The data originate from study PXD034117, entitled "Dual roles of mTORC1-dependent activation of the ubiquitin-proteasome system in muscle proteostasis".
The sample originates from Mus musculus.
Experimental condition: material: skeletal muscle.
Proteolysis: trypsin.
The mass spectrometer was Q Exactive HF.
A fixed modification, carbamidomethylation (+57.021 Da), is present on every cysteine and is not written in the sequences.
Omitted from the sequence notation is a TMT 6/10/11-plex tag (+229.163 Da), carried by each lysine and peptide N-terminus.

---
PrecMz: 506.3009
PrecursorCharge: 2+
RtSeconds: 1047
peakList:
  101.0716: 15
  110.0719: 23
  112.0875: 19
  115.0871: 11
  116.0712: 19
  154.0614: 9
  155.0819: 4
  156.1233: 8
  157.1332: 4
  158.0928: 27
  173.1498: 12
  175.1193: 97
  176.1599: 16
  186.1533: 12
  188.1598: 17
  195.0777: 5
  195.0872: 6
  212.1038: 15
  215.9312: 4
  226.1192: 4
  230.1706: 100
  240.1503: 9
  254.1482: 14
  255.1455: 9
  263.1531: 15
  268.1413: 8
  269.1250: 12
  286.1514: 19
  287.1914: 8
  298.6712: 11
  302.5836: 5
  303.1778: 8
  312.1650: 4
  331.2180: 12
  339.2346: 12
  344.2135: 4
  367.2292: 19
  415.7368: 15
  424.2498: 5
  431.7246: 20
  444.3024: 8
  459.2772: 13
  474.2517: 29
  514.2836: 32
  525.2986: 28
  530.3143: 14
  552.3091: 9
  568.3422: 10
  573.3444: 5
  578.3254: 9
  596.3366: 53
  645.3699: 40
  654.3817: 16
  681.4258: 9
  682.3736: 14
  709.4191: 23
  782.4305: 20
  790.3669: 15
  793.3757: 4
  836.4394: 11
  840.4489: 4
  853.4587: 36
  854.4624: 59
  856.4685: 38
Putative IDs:
1. HGTALQR: confident, 99%
Theoretical neutral mass: 1010.5824 Da | Precursor error: +4.8 ppm | Bonds covered: 6 of 6 | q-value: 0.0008
Annotation: [(230.1706, "whole tag"), (175.1193, "y1"), (596.3366, "b4"), (645.3699, "y6"), (525.2986, "b3"), (158.0928, "y1-NH3"), (709.4191, "b5"), (110.0719, "immonium H"), (367.2292, "b1"), (112.0875, "immonium R-NH3"), (286.1514, "y2-NH3"), (101.0716, "immonium Q"), (339.2346, "a1"), (298.6712, "b4 2+"), (568.3422, "a4"), (578.3254, "b4-H2O"), (681.4258, "a5"), (303.1778, "y2"), (424.2498, "b2")]